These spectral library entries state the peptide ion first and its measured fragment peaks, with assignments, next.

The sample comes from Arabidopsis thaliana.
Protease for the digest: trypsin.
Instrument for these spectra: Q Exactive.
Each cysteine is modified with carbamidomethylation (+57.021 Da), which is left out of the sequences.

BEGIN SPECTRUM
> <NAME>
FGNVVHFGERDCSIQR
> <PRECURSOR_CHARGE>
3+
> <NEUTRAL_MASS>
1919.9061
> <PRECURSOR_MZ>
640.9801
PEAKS
(702.829 : 100.0) y11^2
(752.367 : 89.9) y12^2
(634.302 : 38.8) y10^2
(887.433 : 36.7) y15^2
(801.895 : 31.2) y13^2
(858.919 : 31.2) y14^2
(319.135 : 18.4) b3
(591.951 : 16.0)
(560.768 : 16.0) y9^2
(930.467 : 15.9)
(757.355 : 14.7)
(862.409 : 13.8)
(465.740 : 11.6)
(892.913 : 10.8)
(694.320 : 10.0) y11-17^2
(390.208 : 8.1)
(468.888 : 7.1)
(740.370 : 7.0)
(1250.549 : 5.6) y10-17
(719.372 : 4.9)
(663.324 : 4.6) y5
(1103.499 : 4.4) y9-17
(805.892 : 3.8)
(833.416 : 3.6)
(915.987 : 3.5)
(643.276 : 3.4)
(879.419 : 3.1)
(867.440 : 3.0)
(596.279 : 2.9)
(807.901 : 2.9)
(707.826 : 2.9)
(795.386 : 2.7)
(605.957 : 2.3)
END SPECTRUM
Confidence: 0.99